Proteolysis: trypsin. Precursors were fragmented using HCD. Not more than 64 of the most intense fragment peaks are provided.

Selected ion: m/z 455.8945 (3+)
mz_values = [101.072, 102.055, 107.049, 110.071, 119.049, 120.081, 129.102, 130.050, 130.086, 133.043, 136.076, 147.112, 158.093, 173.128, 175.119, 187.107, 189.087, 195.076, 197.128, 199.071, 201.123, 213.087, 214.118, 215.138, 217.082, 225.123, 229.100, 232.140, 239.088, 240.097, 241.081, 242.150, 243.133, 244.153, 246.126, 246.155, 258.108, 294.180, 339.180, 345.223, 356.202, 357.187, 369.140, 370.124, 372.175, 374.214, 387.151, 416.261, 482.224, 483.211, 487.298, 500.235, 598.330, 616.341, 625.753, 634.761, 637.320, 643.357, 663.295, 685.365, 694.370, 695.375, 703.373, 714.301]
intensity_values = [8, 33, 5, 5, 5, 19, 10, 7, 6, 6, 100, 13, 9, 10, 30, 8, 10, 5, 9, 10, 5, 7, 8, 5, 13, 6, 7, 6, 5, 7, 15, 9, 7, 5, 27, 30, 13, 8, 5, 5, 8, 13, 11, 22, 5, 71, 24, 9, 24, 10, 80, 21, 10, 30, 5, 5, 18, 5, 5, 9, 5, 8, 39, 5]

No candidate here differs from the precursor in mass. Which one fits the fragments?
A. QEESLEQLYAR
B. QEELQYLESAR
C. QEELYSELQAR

C: QEELYSELQAR. For the b and y ions, the match counts are 4 for A, 5 for B and 11 for C.

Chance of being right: 99%
Labelled peaks: 101.072 [a1], 102.055 [imm E], 136.076 [imm Y], 158.093 [y1-17], 175.119 [y1], 189.087 [internal-SE-28], 199.071 [internal-SE-18], 215.138 [internal-EL-28], 217.082 [internal-SE], 225.123 [internal-EL-18], 240.097 [b2-18], 241.081 [b2-17], 242.150 [internal-LQ], 243.133 [internal-EL], 244.153 [y4^2], 246.155 [y2], 258.108 [b2], 356.202 [y3-18], 357.187 [y3-17], 369.140 [b3-18], 370.124 [b3-17], 372.175 [internal-EEL], 374.214 [y3], 387.151 [b3], 482.224 [b4-18], 483.211 [b4-17], 487.298 [y4], 500.235 [b4], 598.330 [y5-18], 616.341 [y5], 663.295 [b5], 685.365 [y6-18], 703.373 [y6]